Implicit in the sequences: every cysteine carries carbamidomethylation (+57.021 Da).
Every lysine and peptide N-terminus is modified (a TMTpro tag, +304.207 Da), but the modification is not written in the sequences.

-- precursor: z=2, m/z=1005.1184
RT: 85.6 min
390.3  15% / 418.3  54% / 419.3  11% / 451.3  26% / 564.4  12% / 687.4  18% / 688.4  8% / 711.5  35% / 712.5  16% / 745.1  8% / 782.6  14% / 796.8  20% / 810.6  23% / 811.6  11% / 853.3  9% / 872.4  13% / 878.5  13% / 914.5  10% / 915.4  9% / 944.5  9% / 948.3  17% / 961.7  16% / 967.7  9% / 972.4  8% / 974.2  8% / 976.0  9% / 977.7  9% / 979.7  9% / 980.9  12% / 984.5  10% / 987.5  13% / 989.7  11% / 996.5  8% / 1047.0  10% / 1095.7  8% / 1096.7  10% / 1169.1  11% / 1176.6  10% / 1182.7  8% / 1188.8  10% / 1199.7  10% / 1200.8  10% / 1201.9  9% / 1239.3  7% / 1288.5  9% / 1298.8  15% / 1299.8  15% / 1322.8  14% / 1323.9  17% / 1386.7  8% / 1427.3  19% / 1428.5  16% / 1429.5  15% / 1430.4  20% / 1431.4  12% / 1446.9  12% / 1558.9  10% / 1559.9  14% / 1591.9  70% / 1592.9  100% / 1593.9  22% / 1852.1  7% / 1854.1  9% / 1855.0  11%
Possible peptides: {"IPGDQVVSVVFIK": "99%"}
PTMs: only the fixed ones
Calculated mass: 2008.2218 Da
Precursor mass error: +0.2 ppm
Matched intensity: 39%
Cleavages seen: 7 of 12
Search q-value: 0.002
From protein: Basement membrane-specific heparan sulfate proteoglycan core protein (HSPG2, P98160)
Species: Homo sapiens
Precursor neutral mass: 2008.222 Da
Order not shown by the fragments: P2-D4, Q5-V6, V7-V9
Matched peaks:
390.3  15% = a(1) / 418.3  54% = b(1) / 419.3  11% = b(1)+i / 451.3  26% = y(1) / 564.4  12% = y(2) / 687.4  18% = b(4) / 688.4  8% = b(4)+i / 711.5  35% = y(3) / 712.5  16% = y(3)+i / 745.1  8% = ? / 782.6  14% = ? / 796.8  20% = ? / 810.6  23% = y(4) / 811.6  11% = y(4)+i / 853.3  9% = ? / 872.4  13% = ? / 878.5  13% = ? / 914.5  10% = b(6) / 915.4  9% = ? / 944.5  9% = ? / 948.3  17% = ? / 961.7  16% = ? / 967.7  9% = ? / 972.4  8% = ? / 974.2  8% = ? / 976.0  9% = ? / 977.7  9% = ? / 979.7  9% = ? / 980.9  12% = ? / 984.5  10% = ? / 987.5  13% = ? / 989.7  11% = ? / 996.5  8% = ? / 1047.0  10% = ? / 1095.7  8% = y(7) / 1096.7  10% = ? / 1169.1  11% = ? / 1176.6  10% = ? / 1182.7  8% = b(9)-NH3 / 1188.8  10% = ? / 1199.7  10% = b(9) / 1200.8  10% = ? / 1201.9  9% = ? / 1239.3  7% = ? / 1288.5  9% = ? / 1298.8  15% = b(10) / 1299.8  15% = b(10)+i / 1322.8  14% = y(9) / 1323.9  17% = ? / 1386.7  8% = ? / 1427.3  19% = ? / 1428.5  16% = ? / 1429.5  15% = ? / 1430.4  20% = ? / 1431.4  12% = ? / 1446.9  12% = ? / 1558.9  10% = b(12) / 1559.9  14% = ? / 1591.9  70% = y(12) / 1592.9  100% = ? / 1593.9  22% = ? / 1852.1  7% = ? / 1854.1  9% = ? / 1855.0  11% = ?

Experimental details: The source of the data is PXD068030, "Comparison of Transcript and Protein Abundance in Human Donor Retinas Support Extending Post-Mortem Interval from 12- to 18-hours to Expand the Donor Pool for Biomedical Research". The sample derives from Homo sapiens. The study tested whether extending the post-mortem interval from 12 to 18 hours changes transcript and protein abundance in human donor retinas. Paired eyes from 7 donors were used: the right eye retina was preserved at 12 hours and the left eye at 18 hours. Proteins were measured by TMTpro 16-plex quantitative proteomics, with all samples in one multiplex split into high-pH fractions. The sample: material: retina (macular punch inferior to fovea); mixed in multiplex: post-mortem interval 12 h and 18 h, 7 donors; fraction: high pH fraction 33% acetonitrile. The protein sample was treated with trypsin for digestion. Fragmentation by CID; spectra measured on Orbitrap Eclipse. Fragments were measured at unit resolution, so match them within 0.5 m/z.